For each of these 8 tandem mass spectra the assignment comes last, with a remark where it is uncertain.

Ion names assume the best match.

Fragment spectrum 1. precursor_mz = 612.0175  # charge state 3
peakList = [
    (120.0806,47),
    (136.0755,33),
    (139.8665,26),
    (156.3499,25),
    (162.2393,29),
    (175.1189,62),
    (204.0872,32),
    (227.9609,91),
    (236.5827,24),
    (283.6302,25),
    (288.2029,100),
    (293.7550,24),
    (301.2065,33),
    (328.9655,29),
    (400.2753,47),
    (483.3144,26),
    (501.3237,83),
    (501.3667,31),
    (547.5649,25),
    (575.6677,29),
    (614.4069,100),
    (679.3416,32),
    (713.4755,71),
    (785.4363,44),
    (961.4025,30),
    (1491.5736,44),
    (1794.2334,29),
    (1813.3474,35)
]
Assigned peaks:
  175.1189 y1
  288.2029 y2
  679.3416 y5
  301.2065 b1
  400.2753 b2
  501.3237 b3
  614.4069 b4
  713.4755 b5
  483.3144 b3-H2O
  120.0806 Imm-F
Candidate sequences:
1. (tmt)-AVTIVIDNVFEDIR as its M+1 isotope: 0.99
PTMs: a TMT 6/10/11-plex tag on the N-terminus; Chemical formula: C80[13C]4H138N19[15N]O25; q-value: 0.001; From protein: RE04053p (Upf2, Q9W3L1)

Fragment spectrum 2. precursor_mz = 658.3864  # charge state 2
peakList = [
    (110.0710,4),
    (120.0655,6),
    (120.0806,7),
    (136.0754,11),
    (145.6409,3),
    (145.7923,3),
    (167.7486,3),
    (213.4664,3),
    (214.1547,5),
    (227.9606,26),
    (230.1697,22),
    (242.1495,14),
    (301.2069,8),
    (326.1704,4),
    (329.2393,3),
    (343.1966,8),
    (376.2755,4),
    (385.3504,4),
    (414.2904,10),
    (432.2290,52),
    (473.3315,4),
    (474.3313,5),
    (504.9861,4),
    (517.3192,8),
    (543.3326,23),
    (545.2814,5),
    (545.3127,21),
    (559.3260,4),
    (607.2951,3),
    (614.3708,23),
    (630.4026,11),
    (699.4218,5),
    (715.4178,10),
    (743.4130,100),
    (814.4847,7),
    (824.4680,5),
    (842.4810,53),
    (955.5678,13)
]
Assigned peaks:
  120.0655 y1
  301.2069 b1
  414.2904 b2
  543.3326 b3
  614.3708 b4
  743.4130 b5
  842.4810 b6
  955.5678 b7
  343.1966 y3-H2O
  824.4680 b6-H2O
  715.4178 a5
  814.4847 a6
  214.1547 int(LQ-CO)
  242.1495 int(LQ)
  230.1697 whole tag
Candidate sequences:
1. (tmt)-ALEAEVLQLT: 0.99
PTMs: a TMT 6/10/11-plex tag on the N-terminus; Chemical formula: C56[13C]4H103N12[15N]O19; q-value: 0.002

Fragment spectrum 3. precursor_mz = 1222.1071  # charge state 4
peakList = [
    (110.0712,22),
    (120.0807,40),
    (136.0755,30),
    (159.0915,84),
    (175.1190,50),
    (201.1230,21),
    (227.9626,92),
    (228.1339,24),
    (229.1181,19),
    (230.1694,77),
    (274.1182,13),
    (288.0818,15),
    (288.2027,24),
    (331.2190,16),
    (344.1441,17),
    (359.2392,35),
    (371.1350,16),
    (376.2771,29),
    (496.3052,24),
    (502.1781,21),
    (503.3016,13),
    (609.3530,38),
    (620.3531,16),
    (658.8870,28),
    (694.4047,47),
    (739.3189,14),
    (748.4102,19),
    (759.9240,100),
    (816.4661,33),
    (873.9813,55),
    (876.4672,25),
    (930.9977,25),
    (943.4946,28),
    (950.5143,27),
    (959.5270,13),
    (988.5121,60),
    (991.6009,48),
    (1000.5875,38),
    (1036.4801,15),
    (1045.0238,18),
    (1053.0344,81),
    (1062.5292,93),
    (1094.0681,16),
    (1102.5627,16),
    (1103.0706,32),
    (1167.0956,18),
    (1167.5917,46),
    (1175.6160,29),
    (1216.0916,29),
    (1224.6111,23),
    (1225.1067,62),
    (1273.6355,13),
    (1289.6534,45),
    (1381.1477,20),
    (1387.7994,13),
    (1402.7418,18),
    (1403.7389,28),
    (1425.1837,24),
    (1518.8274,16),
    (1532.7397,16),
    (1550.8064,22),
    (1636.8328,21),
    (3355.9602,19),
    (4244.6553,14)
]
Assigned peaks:
  175.1190 y1
  288.2027 y2
  359.2392 y3
  620.3531 y5
  748.4102 y6
  876.4672 y7
  1062.5292 y9
  1175.6160 y10
  1289.6534 y11
  1402.7418 y12
  1636.8328 y14
  331.2190 b1
  503.3016 b3
  991.6009 b5
  496.3052 b5²⁺
  609.3530 b7²⁺
  658.8870 b8²⁺
  1387.7994 b9
  694.4047 b9²⁺
  1518.8274 b10
  759.9240 b10²⁺
  816.4661 b11²⁺
  873.9813 b12²⁺
  930.9977 b13²⁺
  988.5121 b14²⁺
  1053.0344 b15²⁺
  1102.5627 b16²⁺
  1167.0956 b17²⁺
  1224.6111 b18²⁺
  1094.0681 b16-NH3²⁺
  1216.0916 b18-NH3²⁺
  201.1230 int(EV-CO)
  228.1339 int(IN)
  229.1181 int(EV)
  274.1182 int(WS)
  288.0818 int(DGD)
  344.1441 int(DEV)
  120.0807 Imm-F
  159.0915 Imm-W
  230.1694 whole tag
  1103.0706 b16²⁺+i
  1167.5917 b17²⁺+i
  1225.1067 b18²⁺+i
  1403.7389 y12+i
Candidate sequences:
1. (tmt)-TATMK(tmt)PEVAMLDNDEVEDIDGDVDWSFINLGEQQNFAIR as its M+1 isotope: 0.90
PTMs: a TMT 6/10/11-plex tag on the N-terminus and a TMT 6/10/11-plex tag on K5; Chemical formula: C207[13C]8H333N51[15N]2O72S2; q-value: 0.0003; From protein: FI07923p (Karybeta3, Q9VN44)

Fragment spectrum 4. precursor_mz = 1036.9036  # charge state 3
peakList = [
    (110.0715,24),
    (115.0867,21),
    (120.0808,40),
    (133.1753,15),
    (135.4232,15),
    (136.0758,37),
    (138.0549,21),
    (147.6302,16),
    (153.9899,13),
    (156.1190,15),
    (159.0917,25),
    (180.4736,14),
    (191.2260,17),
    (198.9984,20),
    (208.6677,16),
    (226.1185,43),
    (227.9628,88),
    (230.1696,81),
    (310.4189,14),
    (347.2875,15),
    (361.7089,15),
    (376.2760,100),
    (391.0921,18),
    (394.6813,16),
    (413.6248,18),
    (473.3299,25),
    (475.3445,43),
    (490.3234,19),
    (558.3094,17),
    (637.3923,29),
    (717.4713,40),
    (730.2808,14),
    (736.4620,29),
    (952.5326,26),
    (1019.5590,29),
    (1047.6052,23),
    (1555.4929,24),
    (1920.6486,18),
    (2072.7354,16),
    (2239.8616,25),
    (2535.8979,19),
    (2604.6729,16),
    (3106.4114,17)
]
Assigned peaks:
  376.2760 y1
  475.3445 y2
  717.4713 y4
  490.3234 b2
  637.3923 b3
  736.4620 b4
  952.5326 b6
  1047.6052 b7-H2O
  391.0921 int(C(cam)DD)
  120.0808 Imm-F
  230.1696 whole tag
Candidate sequences:
1. (tmt)-LFFVESIC(cam)DDPQIIEQNILEVK(tmt) as its M+1 isotope: 0.85
PTMs: a TMT 6/10/11-plex tag on the N-terminus, carbamidomethylation on C8 and a TMT 6/10/11-plex tag on K22; Chemical formula: C136[13C]8H229N29[15N]2O42S; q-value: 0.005

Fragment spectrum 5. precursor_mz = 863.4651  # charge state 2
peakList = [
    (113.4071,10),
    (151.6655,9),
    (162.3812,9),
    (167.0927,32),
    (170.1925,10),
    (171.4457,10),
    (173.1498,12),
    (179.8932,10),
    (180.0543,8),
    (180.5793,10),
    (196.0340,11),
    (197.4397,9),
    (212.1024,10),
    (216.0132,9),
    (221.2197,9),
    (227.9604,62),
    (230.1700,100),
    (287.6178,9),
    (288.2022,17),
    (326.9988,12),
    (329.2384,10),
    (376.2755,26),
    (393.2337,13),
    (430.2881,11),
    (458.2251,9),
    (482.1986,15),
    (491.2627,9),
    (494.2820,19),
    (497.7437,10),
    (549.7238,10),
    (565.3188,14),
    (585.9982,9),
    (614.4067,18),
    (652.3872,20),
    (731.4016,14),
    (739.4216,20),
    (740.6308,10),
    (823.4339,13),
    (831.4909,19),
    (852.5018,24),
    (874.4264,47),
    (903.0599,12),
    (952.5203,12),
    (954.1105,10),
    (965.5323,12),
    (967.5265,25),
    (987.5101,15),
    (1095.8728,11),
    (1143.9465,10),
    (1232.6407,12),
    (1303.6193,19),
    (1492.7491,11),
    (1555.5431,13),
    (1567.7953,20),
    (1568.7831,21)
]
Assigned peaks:
  376.2755 y1
  652.3872 y3
  739.4216 y4
  852.5018 y5
  967.5265 y6
  1232.6407 y8
  393.2337 b1
  494.2820 b2
  565.3188 b3
  874.4264 b5
  987.5101 b6
  482.1986 int(TAH(cam)D)
  230.1700 whole tag
Candidate sequences:
1. (tmt)-YTAH(cam)DISFEK(tmt): 0.75

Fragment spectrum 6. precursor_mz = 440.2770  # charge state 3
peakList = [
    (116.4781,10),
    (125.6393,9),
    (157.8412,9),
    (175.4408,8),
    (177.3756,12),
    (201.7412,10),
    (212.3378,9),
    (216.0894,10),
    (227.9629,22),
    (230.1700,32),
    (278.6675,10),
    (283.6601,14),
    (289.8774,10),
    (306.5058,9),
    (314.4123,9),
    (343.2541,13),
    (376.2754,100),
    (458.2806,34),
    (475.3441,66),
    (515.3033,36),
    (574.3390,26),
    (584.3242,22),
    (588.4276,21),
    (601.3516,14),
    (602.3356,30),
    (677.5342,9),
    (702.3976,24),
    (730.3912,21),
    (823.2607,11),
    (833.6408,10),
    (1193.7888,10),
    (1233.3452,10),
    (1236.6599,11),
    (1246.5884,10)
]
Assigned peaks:
  376.2754 y1
  475.3441 y2
  588.4276 y3
  343.2541 b1
  458.2806 b2
  515.3033 b3
  602.3356 b4
  730.3912 b5
  584.3242 b4-H2O
  574.3390 a4
  702.3976 a5
  230.1700 whole tag
Candidate sequences:
1. (tmt)-LDGSQLVK(tmt) as its M+1 isotope: 0.99
PTMs: a TMT 6/10/11-plex tag on the N-terminus and a TMT 6/10/11-plex tag on K8; Chemical formula: C53[13C]8H106N12[15N]2O17; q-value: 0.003

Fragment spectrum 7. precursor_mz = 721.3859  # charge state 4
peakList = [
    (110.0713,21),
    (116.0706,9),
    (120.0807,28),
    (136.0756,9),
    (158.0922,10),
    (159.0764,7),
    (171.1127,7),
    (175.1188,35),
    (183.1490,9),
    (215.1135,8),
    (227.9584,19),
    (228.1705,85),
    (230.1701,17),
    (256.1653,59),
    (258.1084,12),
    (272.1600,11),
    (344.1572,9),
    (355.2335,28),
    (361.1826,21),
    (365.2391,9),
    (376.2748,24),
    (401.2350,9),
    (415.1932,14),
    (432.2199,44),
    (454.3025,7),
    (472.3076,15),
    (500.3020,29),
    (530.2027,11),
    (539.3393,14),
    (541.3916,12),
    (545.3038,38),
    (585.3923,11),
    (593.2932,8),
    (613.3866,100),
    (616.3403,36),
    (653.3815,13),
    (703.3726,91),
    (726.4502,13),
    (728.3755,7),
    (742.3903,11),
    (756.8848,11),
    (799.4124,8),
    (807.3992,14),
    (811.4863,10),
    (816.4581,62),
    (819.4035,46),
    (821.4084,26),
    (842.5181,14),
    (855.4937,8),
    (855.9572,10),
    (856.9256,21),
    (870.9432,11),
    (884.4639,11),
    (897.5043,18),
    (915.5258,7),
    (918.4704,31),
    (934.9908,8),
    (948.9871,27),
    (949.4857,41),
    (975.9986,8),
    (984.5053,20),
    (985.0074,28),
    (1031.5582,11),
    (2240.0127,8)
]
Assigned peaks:
  175.1188 y1
  361.1826 y3
  432.2199 y4
  545.3038 y5
  616.3403 y6
  703.3726 y7
  816.4581 y8
  915.5258 y9
  742.3903 b10²⁺
  799.4124 b12²⁺
  855.9572 b13²⁺
  884.4639 b14²⁺
  948.9871 b15²⁺
  984.5053 b16²⁺
  158.0922 y1-NH3
  344.1572 y3-NH3
  415.1932 y4-NH3
  975.9986 b16-NH3²⁺
  256.1653 int(ALA)
  258.1084 int(GEA)
  272.1600 int(LSA)
  110.0713 Imm-H
  136.0756 Imm-Y
  230.1701 whole tag
  949.4857 b15²⁺+i
  985.0074 b16²⁺+i
Candidate sequences:
1. (tmt)-VVVVEDH(cam)YQQGGLGEAVLSALAGER: 0.65
2. (tmt)-VVVVE(cam)DHYQQGGLGEAVLSALAGER: 0.05
Positional isomers that this scan does not fully resolve.

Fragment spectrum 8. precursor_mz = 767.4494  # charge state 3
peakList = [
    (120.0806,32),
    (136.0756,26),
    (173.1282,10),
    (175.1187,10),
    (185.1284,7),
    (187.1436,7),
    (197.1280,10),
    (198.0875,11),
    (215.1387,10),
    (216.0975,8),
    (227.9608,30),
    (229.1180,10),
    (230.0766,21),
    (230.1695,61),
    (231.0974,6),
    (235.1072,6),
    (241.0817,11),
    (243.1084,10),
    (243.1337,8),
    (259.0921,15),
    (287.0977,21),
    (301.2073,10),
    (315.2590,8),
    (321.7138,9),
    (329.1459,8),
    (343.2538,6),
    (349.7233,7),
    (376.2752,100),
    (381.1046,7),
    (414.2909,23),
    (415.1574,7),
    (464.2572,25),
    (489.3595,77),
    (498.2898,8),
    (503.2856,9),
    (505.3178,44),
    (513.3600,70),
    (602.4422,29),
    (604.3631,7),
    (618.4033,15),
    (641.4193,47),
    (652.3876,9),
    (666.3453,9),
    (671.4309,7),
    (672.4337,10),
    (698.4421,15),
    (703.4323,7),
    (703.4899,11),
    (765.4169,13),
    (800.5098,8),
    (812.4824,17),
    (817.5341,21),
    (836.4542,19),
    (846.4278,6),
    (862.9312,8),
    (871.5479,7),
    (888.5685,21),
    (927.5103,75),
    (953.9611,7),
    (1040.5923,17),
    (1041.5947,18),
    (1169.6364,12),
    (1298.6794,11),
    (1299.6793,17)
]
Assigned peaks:
  376.2752 y1
  489.3595 y2
  602.4422 y3
  703.4899 y4
  817.5341 y5
  888.5685 y6
  301.2073 b1
  414.2909 b2
  513.3600 b3
  641.4193 b4
  698.4421 b5
  812.4824 b6
  927.5103 b7
  1040.5923 b8
  1169.6364 b9
  1298.6794 b10
  800.5098 y5-NH3
  871.5479 y6-NH3
  185.1284 int(LA)
  187.1436 int(TL-CO)
  197.1280 int(TL-H2O)
  198.0875 int(NT-H2O)
  215.1387 int(TL)
  216.0975 int(NT)
  229.1180 int(DI)
  230.0766 int(ND)
  231.0974 int(EE-CO)
  241.0817 int(EE-H2O)
  243.1337 int(IE)
  259.0921 int(EE)
  287.0977 int(GND)
  415.1574 int(QGND)
  230.1695 whole tag
  1041.5947 b8+i
  1299.6793 b10+i
Candidate sequences:
1. (tmt)-ALVQGNDIEELANTLLK(tmt) as its M+1 isotope: 0.99
PTMs: a TMT 6/10/11-plex tag on the N-terminus and a TMT 6/10/11-plex tag on K17; Chemical formula: C96[13C]8H177N23[15N]2O32; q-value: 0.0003; From protein: LD36178p (gig, Q7K0T0)

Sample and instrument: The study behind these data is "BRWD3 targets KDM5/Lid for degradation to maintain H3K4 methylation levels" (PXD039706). In terms of species, the sample is from Drosophila melanogaster. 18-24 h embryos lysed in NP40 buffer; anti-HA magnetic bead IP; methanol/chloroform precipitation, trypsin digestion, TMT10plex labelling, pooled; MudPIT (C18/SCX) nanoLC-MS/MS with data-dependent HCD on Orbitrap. Experimental condition: material: embryos; time: 18-24 h after egg laying; extract: anti-HA immunoprecipitation; mixed conditions: BRWD3-HA IP and Oregon-R control IP, 3 replicates each. Proteolysis: trypsin. Acquisition details: instrument Orbitrap Fusion, fragmentation HCD.